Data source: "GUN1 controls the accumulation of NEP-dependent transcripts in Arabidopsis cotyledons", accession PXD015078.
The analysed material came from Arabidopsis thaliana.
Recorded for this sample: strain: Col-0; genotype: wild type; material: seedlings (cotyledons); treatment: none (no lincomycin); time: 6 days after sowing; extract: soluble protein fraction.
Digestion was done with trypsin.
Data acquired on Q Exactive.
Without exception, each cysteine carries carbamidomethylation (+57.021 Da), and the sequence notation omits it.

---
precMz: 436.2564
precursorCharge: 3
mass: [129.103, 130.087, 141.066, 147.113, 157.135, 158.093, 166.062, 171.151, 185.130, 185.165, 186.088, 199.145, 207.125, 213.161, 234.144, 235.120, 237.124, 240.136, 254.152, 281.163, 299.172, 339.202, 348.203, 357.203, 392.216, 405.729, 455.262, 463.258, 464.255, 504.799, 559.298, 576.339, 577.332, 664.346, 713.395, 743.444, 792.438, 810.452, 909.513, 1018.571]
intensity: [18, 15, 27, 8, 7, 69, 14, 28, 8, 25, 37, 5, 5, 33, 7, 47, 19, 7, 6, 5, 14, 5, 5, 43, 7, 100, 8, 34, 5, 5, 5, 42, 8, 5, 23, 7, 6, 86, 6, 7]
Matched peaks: 147.11 is y1 +K, 234.14 is y2 +S, 392.22 is y4 +SA, 463.26 is y5 +A, 576.34 is y6 +I, 713.40 is y7 +H, 357.20 is y7++, 810.45 is y8 +P, 405.73 is y8++, 909.51 is y9 +V, 455.26 is y9++, 504.80 is y10++ +V, 186.09 is b2 +NA, 299.17 is b3 +I, 129.10 is y1-H2O, 130.09 is y1-NH3, 792.44 is y8-H2O, 281.16 is b3-H2O, 577.33 is b6-NH3, 158.09 is a2, 157.14 is int(AI-CO), 171.15 is int(VV-CO), 185.13 is int(AI), 185.17 is int(IV-CO), 199.15 is int(VV), 207.13 is int(PH-CO), 213.16 is int(IV), 235.12 is int(PH), 348.20 is int(PHI)
Match: NAIVVPHIASASK
How sure: 0.99
Other candidates: none close
Elemental formula: C58H99N17O17
Calculated monoisotopic mass: 1305.7405 Da
Backbone bonds with an ion: 10 of 12
Precursor neutral mass: 1305.747 Da
Order not shown by the fragments: N1-A2, S10-A11